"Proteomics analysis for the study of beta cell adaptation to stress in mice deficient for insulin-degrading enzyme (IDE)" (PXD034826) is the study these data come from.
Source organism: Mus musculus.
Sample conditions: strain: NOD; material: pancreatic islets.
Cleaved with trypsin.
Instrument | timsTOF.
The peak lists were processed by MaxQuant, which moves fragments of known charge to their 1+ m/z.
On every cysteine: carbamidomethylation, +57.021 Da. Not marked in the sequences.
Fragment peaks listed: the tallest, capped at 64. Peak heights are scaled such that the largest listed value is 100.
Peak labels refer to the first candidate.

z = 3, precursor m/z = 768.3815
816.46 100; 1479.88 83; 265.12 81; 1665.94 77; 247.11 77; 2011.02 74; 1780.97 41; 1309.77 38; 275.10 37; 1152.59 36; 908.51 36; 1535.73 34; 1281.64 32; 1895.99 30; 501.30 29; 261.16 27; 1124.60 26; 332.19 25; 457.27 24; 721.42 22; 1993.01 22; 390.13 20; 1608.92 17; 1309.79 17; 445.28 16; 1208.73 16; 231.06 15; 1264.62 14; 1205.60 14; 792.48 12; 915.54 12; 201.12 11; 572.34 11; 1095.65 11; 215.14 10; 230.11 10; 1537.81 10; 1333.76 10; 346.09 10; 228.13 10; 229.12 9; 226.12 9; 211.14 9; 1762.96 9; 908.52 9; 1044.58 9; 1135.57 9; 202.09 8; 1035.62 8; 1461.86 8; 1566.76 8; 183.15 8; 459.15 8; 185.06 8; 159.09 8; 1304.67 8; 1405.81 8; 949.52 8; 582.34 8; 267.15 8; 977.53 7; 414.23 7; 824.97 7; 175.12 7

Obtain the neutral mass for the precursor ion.
It is 2302.123 Da, since (m/z − 1.00728) × 3 gives that value.

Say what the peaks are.
1479.88 = y13; 265.12 = a2; 1665.94 = y15; 2011.02 = y18; 1780.97 = y16; 1309.77 = y11; 275.10 = b2-H2O; 1895.99 = y17; 261.16 = y2; 332.19 = y3; 1993.01 = y18-H2O; 390.13 = b3-H2O; 1608.92 = y14; 445.28 = y4; 1208.73 = y10; 231.06 = internal DD; 792.48 = y7; 215.14 = internal IT; 346.09 = internal DDN[Deamidated]; 211.14 = internal PL; 1762.96 = y16-H2O; 1461.86 = y13-H2O; 183.15 = internal PL-CO; 582.34 = y5; 824.97 = y15-NH3^2+

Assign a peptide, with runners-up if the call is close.
EYDDN[Deamidated]GEGITIFRPLHLANK
Posterior probability: 0.95